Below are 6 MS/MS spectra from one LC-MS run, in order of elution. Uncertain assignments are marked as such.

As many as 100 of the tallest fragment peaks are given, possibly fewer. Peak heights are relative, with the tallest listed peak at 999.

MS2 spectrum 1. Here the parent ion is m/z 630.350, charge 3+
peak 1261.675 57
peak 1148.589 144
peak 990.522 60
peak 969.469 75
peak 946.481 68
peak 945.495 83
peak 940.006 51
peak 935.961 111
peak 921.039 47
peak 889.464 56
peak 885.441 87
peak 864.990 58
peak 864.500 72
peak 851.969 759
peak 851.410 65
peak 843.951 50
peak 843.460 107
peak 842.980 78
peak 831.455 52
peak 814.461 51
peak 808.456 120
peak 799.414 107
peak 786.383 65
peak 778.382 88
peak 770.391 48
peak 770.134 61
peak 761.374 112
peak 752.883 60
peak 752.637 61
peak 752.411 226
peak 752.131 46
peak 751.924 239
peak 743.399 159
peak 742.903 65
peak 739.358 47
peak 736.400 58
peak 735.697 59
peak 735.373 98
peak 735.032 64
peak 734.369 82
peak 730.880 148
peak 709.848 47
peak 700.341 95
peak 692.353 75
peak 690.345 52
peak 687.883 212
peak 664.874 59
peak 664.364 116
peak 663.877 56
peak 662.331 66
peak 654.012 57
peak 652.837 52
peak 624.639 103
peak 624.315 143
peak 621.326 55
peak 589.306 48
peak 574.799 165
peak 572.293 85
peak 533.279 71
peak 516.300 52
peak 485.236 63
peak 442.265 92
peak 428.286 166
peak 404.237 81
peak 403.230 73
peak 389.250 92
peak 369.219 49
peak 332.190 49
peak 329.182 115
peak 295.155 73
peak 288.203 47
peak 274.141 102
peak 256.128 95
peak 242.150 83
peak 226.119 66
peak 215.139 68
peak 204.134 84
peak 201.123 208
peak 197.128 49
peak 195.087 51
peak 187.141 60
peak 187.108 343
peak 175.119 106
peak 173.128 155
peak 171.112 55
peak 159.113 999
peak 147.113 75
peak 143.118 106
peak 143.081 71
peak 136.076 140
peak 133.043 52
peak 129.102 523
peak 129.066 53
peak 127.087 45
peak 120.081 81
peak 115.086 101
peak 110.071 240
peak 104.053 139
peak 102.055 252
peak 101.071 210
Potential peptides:
1. SVSLQLISATKADAN(deam)GKGK 95%
Bond coverage: 11 of 18 | Observed mass: 1888.028 Da
Assignments:
immonium Q 101.07
y1-H2O 129.10
y1 147.11
a2 159.11
b2 187.11
y2 204.13
b3-H2O 256.13
b3 274.14
internal SLQ 329.18
y4 389.25
internal SLQL 442.27
y12++ 574.80
y14++ 687.88
y7 690.35
y15-H2O++ 742.90
y15-NH3++ 743.40
y8 761.37
y16++ 808.46
b17++ 843.46
y17++ 851.97
y10 990.52
y12 1148.59
y13 1261.68

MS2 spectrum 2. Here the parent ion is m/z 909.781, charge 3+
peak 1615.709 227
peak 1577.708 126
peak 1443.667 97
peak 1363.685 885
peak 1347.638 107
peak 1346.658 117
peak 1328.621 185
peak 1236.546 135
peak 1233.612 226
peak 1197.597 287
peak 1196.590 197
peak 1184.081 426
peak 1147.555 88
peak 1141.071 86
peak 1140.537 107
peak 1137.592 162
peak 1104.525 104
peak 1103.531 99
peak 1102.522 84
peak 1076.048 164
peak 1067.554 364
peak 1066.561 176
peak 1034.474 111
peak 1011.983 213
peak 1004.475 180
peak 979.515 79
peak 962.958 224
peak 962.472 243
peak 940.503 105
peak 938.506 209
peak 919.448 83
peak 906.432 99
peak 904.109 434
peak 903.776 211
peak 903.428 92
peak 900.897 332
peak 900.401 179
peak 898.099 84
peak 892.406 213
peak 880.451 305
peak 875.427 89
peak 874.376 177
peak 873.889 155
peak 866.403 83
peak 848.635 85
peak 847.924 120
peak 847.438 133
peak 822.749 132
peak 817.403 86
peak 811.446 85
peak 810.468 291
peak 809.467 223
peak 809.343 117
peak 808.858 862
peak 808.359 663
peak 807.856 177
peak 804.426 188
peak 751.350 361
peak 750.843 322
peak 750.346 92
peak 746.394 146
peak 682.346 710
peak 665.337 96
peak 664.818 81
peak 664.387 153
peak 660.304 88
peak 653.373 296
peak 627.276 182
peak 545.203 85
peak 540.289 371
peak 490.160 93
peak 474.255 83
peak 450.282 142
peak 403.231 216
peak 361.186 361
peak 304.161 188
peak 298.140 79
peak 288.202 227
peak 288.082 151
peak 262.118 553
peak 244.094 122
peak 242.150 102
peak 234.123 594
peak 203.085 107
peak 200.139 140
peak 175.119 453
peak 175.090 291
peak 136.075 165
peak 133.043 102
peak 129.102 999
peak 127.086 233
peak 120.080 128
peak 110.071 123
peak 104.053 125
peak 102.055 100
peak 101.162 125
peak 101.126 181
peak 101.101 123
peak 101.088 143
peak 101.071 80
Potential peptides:
1. NFVSEKVN(deam)DMAKPEASVTDVDFKR 98%
Bond coverage: 16 of 23 | Observed mass: 2726.321 Da
Assignments:
immonium E 102.06
immonium M 104.05
immonium F 120.08
y1 175.12
a2 234.12
b2 262.12
internal PEA 298.14
b3 361.19
y3 450.28
y5 664.39
y12++ 682.35
y13++ 746.39
b7 804.43
y22+++ 822.75
y15++ 847.44
b16-NH3++ 866.40
y7 880.45
p-H2O+++ 903.78
p-NH3+++ 904.11
b8 919.45
y17++ 962.47
y8 979.52
y18++ 1011.98
b9 1034.47
y9 1066.56
y19++ 1076.05
y10 1137.59
y21++ 1184.08
y22++ 1233.61
b11 1236.55
b12-H2O 1346.66
b12-NH3 1347.64
y12 1363.69
b13-H2O 1443.67

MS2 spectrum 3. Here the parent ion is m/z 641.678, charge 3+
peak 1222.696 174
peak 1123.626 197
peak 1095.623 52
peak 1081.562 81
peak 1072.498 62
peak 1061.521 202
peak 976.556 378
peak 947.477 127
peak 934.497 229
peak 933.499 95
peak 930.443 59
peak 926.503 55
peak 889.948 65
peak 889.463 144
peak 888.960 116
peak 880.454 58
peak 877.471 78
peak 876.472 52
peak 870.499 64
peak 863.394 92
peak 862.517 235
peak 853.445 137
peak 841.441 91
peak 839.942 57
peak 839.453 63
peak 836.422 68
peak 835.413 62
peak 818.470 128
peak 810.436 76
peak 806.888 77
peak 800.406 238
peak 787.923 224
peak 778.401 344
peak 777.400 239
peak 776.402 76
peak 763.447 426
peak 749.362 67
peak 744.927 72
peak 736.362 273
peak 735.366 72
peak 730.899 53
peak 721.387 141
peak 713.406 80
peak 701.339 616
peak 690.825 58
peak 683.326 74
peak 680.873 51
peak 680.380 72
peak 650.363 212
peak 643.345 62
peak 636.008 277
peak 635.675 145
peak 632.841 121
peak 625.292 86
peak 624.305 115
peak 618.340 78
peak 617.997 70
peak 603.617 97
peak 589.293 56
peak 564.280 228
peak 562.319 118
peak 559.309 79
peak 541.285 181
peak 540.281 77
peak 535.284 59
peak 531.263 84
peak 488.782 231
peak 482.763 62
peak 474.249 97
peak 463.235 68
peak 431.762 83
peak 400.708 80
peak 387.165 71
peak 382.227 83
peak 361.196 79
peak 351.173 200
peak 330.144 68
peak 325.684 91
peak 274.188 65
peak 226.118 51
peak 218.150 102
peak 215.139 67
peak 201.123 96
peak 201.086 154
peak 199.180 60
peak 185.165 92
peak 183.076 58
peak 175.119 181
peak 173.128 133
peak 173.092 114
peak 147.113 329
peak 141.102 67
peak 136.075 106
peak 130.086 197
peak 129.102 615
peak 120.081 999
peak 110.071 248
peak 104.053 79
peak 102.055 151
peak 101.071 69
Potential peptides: no confident match
Observed mass: 1922.012 Da

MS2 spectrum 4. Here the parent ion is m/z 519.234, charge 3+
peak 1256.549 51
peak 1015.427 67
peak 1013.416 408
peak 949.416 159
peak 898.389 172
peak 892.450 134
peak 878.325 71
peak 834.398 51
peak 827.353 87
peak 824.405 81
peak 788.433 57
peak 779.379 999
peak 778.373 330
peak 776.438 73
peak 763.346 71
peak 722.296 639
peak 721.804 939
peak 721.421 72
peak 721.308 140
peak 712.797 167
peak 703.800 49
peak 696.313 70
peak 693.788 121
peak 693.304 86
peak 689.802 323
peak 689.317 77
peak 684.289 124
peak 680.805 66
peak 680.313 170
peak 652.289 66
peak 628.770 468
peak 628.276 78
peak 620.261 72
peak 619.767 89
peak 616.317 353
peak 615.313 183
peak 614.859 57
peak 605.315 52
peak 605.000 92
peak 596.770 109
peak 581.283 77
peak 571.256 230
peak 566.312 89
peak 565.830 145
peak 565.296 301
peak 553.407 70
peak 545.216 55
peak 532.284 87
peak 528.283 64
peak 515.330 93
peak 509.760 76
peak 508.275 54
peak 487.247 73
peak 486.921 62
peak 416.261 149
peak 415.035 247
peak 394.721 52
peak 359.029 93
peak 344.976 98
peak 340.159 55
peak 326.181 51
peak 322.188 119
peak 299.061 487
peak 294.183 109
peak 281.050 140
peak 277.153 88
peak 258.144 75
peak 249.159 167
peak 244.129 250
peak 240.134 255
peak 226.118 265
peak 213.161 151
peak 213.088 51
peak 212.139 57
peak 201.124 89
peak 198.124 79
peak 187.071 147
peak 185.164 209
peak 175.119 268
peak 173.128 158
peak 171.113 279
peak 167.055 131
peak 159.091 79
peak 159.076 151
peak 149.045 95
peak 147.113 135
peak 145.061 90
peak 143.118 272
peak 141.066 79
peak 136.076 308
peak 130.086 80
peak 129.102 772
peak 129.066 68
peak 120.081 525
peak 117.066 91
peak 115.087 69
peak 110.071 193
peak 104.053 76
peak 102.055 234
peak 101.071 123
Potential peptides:
1. IGEN(deam)KDAM(ox)DGWFR 95%
Bond coverage: 12 of 12 | Observed mass: 1554.680 Da
Assignments:
immonium E 102.06
immonium M 104.05
immonium F 120.08
a2 143.12
immonium W 159.09
b2 171.11
y1 175.12
y2 322.19
y3 508.28
y4 565.30
y9++ 571.26
y10-CH4SO++ 596.77
y10-H2O++ 619.77
y10-NH3++ 620.26
y10++ 628.77
y5 680.31
y11-H2O++ 684.29
y12-CH4SO++ 689.80
y11++ 693.30
y12-H2O++ 712.80
y12++ 721.80
y6 827.35
y7 898.39
y8-CH4SO 949.42
y8 1013.42
y10 1256.55

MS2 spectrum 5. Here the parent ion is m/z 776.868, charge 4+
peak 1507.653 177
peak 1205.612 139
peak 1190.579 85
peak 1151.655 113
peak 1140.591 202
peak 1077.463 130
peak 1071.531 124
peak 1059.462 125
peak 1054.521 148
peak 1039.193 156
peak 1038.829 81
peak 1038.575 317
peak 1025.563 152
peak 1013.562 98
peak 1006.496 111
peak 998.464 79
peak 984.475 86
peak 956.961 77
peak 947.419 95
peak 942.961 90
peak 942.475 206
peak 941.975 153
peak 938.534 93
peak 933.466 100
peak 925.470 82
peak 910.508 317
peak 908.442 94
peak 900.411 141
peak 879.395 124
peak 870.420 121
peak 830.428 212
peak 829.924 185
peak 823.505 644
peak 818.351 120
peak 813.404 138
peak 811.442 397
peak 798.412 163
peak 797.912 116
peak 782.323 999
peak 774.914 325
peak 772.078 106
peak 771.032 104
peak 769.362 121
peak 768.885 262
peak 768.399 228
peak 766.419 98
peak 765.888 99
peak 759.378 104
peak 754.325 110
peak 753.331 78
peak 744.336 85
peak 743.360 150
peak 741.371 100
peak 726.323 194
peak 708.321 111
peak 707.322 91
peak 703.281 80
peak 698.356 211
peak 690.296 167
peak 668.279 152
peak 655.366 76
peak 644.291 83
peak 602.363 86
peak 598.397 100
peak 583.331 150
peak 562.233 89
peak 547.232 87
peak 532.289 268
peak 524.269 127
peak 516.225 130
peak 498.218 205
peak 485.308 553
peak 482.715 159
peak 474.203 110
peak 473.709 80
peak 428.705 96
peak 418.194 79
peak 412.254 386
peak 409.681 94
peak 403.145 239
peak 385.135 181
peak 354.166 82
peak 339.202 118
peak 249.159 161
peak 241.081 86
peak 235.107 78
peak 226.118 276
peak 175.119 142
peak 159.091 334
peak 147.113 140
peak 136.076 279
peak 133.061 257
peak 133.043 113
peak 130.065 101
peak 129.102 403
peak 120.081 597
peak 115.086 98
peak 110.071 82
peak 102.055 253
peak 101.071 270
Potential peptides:
1. QGQHQQQEEEGGSVLSGFSKHFLAQSFN 60%
Observed mass: 3103.443 Da
Assignments:
a1 101.07
immonium E 102.06
immonium H 110.07
immonium F 120.08
y1 133.06
b6++ 354.17
b7-NH3++ 409.68
b7++ 418.19
b8-H2O++ 473.71
b8-NH3++ 474.20
b8++ 482.72
b9++ 547.23
b5-NH3 562.23
b6-NH3 690.30
b6 707.32
b7-NH3 818.35
y18-NH3++ 933.47
y18++ 941.98
y18++ 13C 942.48
y19++ 1006.50

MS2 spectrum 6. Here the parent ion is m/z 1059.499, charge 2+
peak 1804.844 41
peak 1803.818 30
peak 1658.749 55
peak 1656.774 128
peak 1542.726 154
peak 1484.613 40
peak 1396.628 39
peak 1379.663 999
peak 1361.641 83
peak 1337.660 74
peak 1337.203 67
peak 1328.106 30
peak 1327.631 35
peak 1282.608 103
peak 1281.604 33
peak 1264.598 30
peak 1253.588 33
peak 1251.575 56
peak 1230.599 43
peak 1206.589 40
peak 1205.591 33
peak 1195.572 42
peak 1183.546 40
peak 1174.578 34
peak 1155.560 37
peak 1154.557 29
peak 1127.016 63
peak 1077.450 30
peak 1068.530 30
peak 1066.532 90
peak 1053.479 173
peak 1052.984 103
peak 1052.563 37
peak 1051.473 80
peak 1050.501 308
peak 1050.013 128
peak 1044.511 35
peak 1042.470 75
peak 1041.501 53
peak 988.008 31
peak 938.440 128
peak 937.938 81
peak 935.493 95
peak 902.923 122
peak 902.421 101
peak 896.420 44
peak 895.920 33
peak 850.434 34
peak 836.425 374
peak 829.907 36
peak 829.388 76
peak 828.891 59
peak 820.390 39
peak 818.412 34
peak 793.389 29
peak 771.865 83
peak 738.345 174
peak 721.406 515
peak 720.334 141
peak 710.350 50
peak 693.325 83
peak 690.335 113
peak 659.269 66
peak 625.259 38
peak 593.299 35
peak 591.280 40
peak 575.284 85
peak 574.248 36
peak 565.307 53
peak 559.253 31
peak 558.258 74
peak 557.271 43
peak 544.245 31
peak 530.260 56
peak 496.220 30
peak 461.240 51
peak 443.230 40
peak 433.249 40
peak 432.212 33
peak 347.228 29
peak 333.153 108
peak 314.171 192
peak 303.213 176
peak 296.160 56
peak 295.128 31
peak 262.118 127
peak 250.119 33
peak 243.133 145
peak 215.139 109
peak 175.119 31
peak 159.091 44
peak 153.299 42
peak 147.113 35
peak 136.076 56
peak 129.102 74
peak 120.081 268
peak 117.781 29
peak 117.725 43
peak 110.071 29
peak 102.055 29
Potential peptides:
1. ELAFNYPSEMVN(deam)GVFDRK with an M+1 precursor 90%
Bond coverage: 13 of 17 | Observed mass: 2116.983 Da (M+1 peak)
Assignments:
a1 102.06
immonium F 120.08
y1-H2O 129.10
immonium Y 136.08
y1 147.11
a2 215.14
b2 243.13
internal FN 262.12
b3-H2O 296.16
y2 303.21
b3 314.17
internal AFN 333.15
b4-H2O 443.23
b4 461.24
internal AFNY 496.22
internal PSEMV 544.25
b5-H2O 557.27
b5-NH3 558.26
y4 565.31
b5 575.28
internal PSEMVN(deam) 659.27
y12++ 690.34
a6 710.35
b6-H2O 720.33
b6 738.35
y13++ 771.87
y7-H2O 818.41
y14++ 828.89
y14++ 13C 829.39
y7 836.43
y15++ 902.42
y15++ 13C 902.92
y8 935.49
y16++ 937.94
y16++ 13C 938.44
b9 1051.47
y9 1066.53
y10 1195.57
y11-H2O 1264.60
y11 1282.61
y12-H2O 1361.64
y12 1379.66
y13 1542.73
y14 1656.77
y15 1803.82

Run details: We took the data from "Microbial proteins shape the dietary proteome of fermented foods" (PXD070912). Sample conditions: material: tempeh; extract: SDS lysate, S-Trap tryptic peptides. Cleaved with trypsin. Acquisition: HCD on Orbitrap Exploris 480.